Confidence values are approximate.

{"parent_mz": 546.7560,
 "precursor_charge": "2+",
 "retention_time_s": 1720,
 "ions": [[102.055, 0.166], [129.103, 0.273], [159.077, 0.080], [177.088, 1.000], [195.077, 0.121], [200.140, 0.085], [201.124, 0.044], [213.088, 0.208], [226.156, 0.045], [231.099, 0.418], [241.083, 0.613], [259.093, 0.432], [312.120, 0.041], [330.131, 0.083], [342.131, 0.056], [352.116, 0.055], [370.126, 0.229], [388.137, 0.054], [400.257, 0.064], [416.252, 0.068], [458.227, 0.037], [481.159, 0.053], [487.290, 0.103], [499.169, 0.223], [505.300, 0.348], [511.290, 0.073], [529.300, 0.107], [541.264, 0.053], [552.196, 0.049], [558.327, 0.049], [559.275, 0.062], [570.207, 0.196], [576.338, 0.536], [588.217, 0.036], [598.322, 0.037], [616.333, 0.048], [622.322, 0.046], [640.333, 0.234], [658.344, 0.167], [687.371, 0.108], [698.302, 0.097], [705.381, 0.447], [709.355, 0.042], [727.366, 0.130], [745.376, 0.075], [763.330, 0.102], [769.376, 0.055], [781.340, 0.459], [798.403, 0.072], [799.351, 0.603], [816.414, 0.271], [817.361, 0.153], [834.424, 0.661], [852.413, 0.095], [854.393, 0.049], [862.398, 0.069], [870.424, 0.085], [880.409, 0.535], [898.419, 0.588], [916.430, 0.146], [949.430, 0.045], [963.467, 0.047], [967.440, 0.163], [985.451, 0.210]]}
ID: EEEEAKTVSA (confident, 99%)
Calculated mass: 1091.4982 Da; Intensity explained: 69%; Backbone bonds with an ion: 7 of 9; Neutral mass: 1091.497 Da
Fragment annotation: 102.055: a(1); 159.077: y(2)-H2O; 177.088: y(2); 200.140: AK internal; 201.124: TV internal; 231.099: a(2); 241.083: b(2)-H2O; 259.093: b(2); 312.120: EEA-H2O internal; 330.131: EEA internal; 370.126: b(3)-H2O; 388.137: b(3); 400.257: AKTV internal; 416.252: KTVS internal; 458.227: EEAK internal; 487.290: y(5)-H2O; 499.169: b(4)-H2O; 505.300: y(5); 558.327: y(6)-H2O; 570.207: b(5)-H2O; 576.338: y(6); 588.217: b(5); 687.371: y(7)-H2O; 698.302: b(6)-H2O; 705.381: y(7); 799.351: b(7)-H2O; 816.414: y(8)-H2O; 817.361: b(7); 834.424: y(8); 898.419: b(8)-H2O; 916.430: b(8); 963.467: y(9); 985.451: b(9)-H2O

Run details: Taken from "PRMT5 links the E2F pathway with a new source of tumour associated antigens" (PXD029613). Taxon: Homo sapiens. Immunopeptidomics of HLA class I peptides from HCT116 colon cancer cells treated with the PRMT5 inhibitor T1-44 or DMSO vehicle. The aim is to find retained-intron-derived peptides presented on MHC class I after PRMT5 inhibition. The sample: strain: HCT116; material: colon cancer cells. Note that the peptides were measured with no protease digestion. The instrument was Orbitrap Fusion Lumos.